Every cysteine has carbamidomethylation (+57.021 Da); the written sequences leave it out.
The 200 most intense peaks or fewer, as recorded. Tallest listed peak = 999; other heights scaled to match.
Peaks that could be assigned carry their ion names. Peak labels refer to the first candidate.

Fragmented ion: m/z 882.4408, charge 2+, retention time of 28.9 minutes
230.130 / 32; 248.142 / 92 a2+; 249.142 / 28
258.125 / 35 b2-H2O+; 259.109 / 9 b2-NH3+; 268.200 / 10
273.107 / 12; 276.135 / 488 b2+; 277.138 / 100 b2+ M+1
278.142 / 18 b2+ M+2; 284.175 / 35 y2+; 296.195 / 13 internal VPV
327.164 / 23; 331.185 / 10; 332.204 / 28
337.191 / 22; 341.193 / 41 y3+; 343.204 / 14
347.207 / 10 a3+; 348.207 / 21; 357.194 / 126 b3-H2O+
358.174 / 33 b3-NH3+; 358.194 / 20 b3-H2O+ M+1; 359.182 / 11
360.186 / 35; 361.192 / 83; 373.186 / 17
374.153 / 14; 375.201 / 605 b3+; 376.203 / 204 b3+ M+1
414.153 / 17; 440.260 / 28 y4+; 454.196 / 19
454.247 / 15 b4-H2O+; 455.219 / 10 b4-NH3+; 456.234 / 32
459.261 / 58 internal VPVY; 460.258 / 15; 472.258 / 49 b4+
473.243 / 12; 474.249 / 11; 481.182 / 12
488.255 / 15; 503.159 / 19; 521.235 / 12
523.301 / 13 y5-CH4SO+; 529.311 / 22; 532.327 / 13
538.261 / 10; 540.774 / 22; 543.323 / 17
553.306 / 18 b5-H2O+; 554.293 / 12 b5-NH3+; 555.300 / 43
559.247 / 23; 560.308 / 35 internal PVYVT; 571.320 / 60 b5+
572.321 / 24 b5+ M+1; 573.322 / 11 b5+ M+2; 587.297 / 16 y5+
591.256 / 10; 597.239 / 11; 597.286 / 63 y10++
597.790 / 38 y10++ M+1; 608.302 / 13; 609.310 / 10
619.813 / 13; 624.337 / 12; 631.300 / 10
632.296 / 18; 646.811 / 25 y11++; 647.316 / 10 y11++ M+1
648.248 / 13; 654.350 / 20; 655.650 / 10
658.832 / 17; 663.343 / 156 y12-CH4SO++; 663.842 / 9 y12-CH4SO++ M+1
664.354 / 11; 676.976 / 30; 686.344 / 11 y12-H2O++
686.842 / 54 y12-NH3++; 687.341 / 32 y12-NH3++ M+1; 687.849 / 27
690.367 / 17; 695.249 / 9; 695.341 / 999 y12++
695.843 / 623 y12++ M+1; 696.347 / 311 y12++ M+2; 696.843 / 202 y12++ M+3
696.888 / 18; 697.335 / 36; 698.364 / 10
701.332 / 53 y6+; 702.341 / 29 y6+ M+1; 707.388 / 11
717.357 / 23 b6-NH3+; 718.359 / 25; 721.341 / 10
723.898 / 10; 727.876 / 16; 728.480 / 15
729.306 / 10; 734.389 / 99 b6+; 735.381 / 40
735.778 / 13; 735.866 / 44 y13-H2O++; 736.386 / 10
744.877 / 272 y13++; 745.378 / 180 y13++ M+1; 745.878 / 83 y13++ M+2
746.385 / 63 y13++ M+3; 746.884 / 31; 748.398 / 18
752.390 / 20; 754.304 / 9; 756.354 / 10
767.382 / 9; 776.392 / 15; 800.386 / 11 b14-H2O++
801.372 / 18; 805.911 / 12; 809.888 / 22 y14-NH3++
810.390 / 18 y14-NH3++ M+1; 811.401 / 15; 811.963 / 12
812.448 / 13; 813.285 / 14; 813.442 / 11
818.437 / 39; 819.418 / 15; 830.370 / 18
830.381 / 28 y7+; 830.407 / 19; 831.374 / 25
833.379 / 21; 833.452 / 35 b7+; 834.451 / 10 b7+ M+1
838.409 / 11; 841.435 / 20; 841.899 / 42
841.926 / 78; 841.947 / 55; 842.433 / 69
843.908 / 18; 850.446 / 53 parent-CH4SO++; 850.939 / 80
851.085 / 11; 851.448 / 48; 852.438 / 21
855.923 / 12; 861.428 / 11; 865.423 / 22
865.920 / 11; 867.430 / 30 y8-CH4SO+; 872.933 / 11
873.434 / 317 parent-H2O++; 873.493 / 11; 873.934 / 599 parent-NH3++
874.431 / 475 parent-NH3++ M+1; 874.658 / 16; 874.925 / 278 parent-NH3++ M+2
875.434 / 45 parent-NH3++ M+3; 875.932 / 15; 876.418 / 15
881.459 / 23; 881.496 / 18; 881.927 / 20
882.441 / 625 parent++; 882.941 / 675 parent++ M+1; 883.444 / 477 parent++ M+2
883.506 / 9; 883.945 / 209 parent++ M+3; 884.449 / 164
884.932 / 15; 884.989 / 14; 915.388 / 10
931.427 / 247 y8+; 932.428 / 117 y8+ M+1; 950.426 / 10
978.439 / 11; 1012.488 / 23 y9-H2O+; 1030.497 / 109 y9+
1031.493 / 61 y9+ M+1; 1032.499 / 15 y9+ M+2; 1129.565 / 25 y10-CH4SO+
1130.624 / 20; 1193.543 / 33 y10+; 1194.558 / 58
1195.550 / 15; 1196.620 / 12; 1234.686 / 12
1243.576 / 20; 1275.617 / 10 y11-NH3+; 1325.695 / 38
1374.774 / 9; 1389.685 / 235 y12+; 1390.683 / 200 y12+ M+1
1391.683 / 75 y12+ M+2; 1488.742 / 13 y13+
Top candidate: QFVPVYVTENM(ox)VGHK (very strong, 99%)
PTMs: oxidation on M11
Chemical formula: C80H122N20O23S
Theoretical neutral mass: 1762.8712 Da
Mass error: -2.4 ppm
Bond coverage: 12 of 14
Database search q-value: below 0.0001

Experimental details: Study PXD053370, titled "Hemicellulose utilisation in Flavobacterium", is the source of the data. Sample organism: Flavobacterium sp. F52. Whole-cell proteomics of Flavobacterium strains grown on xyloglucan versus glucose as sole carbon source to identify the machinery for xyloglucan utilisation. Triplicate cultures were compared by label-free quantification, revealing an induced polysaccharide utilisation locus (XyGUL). Protease: trypsin. Source instrument: Orbitrap Fusion.